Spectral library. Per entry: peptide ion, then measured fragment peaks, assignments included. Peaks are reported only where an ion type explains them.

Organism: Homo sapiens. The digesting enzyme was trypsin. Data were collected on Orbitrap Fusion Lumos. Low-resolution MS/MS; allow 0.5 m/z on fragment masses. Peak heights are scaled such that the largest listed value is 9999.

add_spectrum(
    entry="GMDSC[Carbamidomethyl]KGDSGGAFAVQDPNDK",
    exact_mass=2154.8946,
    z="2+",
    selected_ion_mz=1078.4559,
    mz=[262.25, 391.18, 456.26, 473.22, 474.27, 588.25, 699.23, 716.27, 815.45, 851.30, 886.42, 887.42, 1033.49, 1069.62, 1123.45, 1218.53, 1270.47, 1305.49, 1477.68],
    rel_int=[1125, 933, 1390, 9999, 1943, 2189, 776, 1428, 1367, 1428, 1354, 771, 1053, 1187, 782, 887, 813, 1017, 1189],
    ann=["y2", "b4", "y4-NH3", "y4", "y4 isotope", "y5", "y6-NH3", "y6", "y7", "b8", "y8", "y8 isotope", "y9", "p-H2O++", "b12", "y12", "b13", "y13", "y15"]
)
ID confidence: 99%